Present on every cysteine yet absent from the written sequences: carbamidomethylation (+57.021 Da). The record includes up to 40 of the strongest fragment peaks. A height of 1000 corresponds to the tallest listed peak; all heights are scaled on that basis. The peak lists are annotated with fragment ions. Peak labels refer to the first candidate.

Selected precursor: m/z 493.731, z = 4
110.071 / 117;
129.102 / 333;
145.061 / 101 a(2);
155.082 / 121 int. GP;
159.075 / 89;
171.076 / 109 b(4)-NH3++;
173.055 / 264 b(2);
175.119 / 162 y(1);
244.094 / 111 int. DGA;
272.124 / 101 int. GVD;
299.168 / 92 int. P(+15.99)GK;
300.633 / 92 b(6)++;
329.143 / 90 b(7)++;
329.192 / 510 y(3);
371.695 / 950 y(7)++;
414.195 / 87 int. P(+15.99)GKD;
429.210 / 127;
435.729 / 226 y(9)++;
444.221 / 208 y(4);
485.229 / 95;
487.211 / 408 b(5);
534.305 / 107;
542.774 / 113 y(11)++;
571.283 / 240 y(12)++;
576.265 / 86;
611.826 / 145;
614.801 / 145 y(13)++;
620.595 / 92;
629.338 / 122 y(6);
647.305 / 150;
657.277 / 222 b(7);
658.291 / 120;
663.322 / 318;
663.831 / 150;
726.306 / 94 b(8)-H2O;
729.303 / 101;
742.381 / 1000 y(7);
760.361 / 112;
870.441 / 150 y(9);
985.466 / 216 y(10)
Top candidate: GDKGEP(+15.99)GSSGVDGAP(+15.99)GKDGPR
Reliability: 75%
Competing matches: something unlisted, probability 25%
Precursor neutral mass: 1970.895 Da

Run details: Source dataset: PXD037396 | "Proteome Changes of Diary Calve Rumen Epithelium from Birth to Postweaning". This one is from Bos taurus. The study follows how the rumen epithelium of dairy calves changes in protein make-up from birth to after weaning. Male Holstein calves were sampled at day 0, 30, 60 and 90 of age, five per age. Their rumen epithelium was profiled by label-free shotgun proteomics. Experimental condition: strain: Holstein; material: rumen epithelium. Digested with trypsin. Instrument: Q Exactive HF, HCD.